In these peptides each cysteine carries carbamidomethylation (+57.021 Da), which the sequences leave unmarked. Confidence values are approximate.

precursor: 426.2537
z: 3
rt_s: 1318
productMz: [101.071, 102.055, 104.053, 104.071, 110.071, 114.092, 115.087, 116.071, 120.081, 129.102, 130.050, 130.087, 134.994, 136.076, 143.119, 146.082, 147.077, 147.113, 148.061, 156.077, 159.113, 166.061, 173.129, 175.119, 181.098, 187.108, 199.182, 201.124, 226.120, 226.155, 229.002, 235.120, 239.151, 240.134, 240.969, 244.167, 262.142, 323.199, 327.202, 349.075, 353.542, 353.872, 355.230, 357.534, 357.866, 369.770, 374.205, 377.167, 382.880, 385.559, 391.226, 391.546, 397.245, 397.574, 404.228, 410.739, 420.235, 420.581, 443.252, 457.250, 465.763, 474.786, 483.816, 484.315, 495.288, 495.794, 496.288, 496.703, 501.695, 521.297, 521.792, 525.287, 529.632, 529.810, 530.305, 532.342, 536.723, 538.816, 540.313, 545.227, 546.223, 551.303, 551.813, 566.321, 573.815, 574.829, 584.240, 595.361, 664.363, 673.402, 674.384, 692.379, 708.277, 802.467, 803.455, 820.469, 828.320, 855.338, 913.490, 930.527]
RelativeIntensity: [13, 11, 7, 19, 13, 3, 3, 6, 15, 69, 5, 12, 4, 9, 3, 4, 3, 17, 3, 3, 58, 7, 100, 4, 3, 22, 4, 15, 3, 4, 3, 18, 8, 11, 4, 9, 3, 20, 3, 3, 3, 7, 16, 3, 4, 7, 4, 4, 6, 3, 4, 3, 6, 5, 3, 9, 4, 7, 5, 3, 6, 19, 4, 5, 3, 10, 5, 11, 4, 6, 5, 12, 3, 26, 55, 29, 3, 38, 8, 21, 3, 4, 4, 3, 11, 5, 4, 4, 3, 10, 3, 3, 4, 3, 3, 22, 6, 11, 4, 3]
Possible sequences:
1. SIQKFGERALK | very strong, 99%
Mods: none | Residues whose order the peaks leave open: G6-L10
Fragment ions: y1 at 147.11 | y6 at 673.40 | y7 at 820.47 | y7^2+ at 410.74 | y8^2+ at 474.79 | y9^2+ at 538.82 | y10^2+ at 595.36 | b2 at 201.12 | y1-H2O at 129.10 | y1-NH3 at 130.09 | y9-H2O^2+ at 529.81 | y9-NH3^2+ at 530.31 | a2 at 173.13 | p-NH3^3+ at 420.58 | int. QKF at 404.23 | Q immonium at 101.07 | E immonium at 102.06 | F immonium at 120.08

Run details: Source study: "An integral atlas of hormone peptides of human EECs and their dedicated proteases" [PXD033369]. Derived from Homo sapiens. Sample conditions: genotype: wild type. Sample preparation did not include digestion with a protease. The mass spectrometer used for acquisition was Orbitrap Exploris 480.